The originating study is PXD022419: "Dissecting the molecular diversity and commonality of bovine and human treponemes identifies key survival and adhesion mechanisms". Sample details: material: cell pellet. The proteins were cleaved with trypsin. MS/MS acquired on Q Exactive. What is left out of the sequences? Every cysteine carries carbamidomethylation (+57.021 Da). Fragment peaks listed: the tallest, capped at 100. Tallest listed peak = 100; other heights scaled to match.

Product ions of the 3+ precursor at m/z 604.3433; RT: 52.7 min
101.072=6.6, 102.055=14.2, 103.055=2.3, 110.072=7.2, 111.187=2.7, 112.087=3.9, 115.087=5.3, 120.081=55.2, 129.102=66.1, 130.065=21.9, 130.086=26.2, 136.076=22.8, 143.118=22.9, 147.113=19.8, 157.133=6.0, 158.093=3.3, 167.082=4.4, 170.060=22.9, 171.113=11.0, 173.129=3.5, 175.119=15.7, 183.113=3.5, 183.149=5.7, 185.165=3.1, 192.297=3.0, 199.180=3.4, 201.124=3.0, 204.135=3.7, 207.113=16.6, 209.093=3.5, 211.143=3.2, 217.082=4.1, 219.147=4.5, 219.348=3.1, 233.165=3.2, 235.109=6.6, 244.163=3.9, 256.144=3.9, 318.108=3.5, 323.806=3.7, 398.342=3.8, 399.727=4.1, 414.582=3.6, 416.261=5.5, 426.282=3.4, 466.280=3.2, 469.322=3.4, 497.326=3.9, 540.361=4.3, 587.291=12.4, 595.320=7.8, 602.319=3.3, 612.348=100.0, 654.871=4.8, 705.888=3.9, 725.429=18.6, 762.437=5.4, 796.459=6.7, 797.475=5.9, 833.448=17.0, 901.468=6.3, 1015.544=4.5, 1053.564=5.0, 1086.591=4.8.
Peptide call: RLGVADIAEQVRELNK (prob. 0.99)
Modifications: none
Elemental formula: C77H135N25O25
Calculated mass: 1810.0061 Da
Error: +1.1 ppm
Share of listed intensity explained: 45%
Bond coverage: 8 of 15
Observed mass: 1810.008 Da
Order not fixed by the main ion series: R1-V4, E9-Q10, V11-R12, E13-N15
Matched peaks:
- 147.11: y1
- 1015.54: y8
- 1086.59: y9
- 426.28: b4
- 497.33: b5
- 612.35: b6
- 725.43: b7
- 796.46: b8
- 1053.56: b10
- 654.87: b12^2+
- 129.10: y1-18
- 130.09: y1-17
- 595.32: b6-17
- 469.32: a5
- 101.07: imm. Q
- 102.06: imm. E
- 112.09: imm. R-17